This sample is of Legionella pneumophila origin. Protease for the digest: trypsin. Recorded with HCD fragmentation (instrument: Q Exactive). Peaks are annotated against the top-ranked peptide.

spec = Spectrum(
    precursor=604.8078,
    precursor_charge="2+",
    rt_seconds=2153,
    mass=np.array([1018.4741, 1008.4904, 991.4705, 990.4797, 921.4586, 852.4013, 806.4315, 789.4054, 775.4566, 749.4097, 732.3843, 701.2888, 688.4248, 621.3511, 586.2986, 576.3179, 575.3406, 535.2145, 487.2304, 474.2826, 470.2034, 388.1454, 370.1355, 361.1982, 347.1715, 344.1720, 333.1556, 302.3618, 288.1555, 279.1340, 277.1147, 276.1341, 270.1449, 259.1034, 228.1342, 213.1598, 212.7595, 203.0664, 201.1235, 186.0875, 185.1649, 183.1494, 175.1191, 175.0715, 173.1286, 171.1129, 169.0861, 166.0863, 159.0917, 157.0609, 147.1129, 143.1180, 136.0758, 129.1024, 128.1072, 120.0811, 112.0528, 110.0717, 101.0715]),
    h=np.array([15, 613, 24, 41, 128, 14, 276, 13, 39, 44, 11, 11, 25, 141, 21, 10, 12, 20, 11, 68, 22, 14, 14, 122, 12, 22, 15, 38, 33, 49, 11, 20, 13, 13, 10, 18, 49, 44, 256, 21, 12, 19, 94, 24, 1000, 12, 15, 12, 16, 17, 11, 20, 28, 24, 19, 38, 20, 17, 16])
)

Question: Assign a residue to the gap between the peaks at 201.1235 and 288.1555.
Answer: The step is 87.0320; serine (S) has residue mass 87.0320 and matches it.

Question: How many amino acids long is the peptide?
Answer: A total of 10 residues.

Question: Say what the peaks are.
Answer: Imm-Q at 101.0715, Imm-F at 120.0811, Imm-W at 159.0917, a2 at 173.1286, int(SD-CO) at 175.0715, y1 at 175.1191, int(GQ) at 186.0875, b2 at 201.1235, int(SD) at 203.0664, b3-H2O at 270.1449, int(QF) at 276.1341, b3 at 288.1555, int(GQF) at 333.1556, y2-NH3 at 344.1720, y2 at 361.1982, int(SDGQ) at 388.1454, y3 at 474.2826, y4 at 621.3511, y5-NH3 at 732.3843, y5 at 749.4097, y6-NH3 at 789.4054, y6 at 806.4315, y7 at 921.4586, y8-H2O at 990.4797, y8-NH3 at 991.4705, y8 at 1008.4904

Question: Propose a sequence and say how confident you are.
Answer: SLSDGQFIWR - 99%

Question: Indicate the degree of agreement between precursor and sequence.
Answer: Calc. m/z 604.8066, error +2.0 ppm.

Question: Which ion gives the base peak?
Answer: Ion: a2. m/z: 173.1286. Corresponds to the first 2 residues (SL), charge 1+, minus CO.